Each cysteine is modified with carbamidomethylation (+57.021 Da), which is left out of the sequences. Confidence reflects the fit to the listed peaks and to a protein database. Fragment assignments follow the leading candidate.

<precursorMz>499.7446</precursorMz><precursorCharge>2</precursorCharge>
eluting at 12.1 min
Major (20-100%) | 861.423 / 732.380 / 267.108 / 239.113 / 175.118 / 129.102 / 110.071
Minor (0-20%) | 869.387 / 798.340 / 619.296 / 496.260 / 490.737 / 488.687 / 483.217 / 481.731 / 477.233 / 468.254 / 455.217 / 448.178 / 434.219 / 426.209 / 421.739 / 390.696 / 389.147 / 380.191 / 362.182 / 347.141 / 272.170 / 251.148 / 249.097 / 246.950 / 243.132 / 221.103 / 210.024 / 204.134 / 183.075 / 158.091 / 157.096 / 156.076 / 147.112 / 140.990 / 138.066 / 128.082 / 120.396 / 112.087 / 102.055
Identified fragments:
175.12,y1 +R
434.22,y3 +QM
619.30,y5 +AN
732.38,y6 +I
861.42,y7 +E
267.11,b2 +HE
380.19,b3 +I
158.09,y1-NH3
249.10,b2-H2O
362.18,b3-H2O
239.11,a2
490.74,parent-H2O^2
243.13,internal EI
102.06,E immonium
110.07,H immonium
112.09,R-NH3 immonium
Peptide matches: {"HEIANQMR": "99%"}
Modified residues: none | Mass error: -1.7 ppm | Explained intensity: 68% | Stretches of unproven order: A4-N5, Q6-M7

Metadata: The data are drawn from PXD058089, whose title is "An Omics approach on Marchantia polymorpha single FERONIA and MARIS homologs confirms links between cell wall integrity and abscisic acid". The sample derives from Marchantia polymorpha. Experimental condition: run type: fraction series; material: thallus with rhizoids; pooled conditions: Tak-1, Tak-2, Mpfer-1, Mpmri-1; extract: strong cation exchange fractionation; fraction: SCX fraction 8. The protein sample was treated with trypsin for digestion. Recorded with HCD fragmentation (instrument: Q Exactive Plus).